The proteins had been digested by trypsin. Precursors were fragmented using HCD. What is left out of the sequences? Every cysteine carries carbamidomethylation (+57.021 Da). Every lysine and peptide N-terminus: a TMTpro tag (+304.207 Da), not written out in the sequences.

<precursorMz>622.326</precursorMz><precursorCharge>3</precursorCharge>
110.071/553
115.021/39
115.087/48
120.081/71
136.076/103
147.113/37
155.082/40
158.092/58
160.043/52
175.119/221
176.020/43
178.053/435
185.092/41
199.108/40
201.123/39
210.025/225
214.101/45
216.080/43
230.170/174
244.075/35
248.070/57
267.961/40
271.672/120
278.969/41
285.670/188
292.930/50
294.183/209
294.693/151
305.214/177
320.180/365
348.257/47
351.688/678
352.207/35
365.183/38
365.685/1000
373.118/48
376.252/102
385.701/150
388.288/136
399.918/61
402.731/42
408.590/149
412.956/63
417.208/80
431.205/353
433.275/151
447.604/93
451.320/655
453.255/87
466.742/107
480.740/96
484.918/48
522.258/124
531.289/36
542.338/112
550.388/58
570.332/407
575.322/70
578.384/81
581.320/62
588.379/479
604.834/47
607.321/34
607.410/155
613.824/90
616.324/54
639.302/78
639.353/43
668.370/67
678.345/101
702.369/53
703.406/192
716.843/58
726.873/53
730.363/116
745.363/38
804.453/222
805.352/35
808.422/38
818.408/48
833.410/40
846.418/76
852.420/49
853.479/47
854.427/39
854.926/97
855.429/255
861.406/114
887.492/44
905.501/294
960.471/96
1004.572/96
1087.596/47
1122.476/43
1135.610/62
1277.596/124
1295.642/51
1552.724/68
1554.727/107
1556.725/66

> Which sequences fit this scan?
1) AGHCMVTTDHK (prob. 99%)

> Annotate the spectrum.
b4²⁺: 365.685
y1: 451.320
imm H: 110.071
y2: 588.379
b3: 570.332
b5²⁺: 431.205
y5: 905.501
y4: 804.453
y3: 703.406
b3²⁺: 285.670
cleaved tag: 305.214
b2: 433.275
y2²⁺: 294.693
b7-H2O²⁺: 522.258
b9: 1277.596
b4: 730.363
b5: 861.406
a3: 542.338
b1: 376.252
y6: 1004.572
b6²⁺: 480.740
b6: 960.471
y5²⁺: 453.255
b9²⁺: 639.302
y7: 1135.610
precursor-H2O³⁺: 616.324
a4: 702.369
y8: 1295.642
a1: 348.257
y5-H2O: 887.492
y4²⁺: 402.731
a5: 833.410
int. VT: 201.123
y10²⁺: 745.363
y3²⁺: 352.207

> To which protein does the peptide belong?
Trafficking protein particle complex subunit 10 (Trappc10, Q3TLI0, Mus musculus), residues 912 to 922.

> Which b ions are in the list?
b1, b2, b3, b4, b5, b6 and b9.

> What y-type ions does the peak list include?
y1, y2, y3, y4, y5, y6, y7, y8 and y10.

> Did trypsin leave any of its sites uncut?
Missed sites: 0.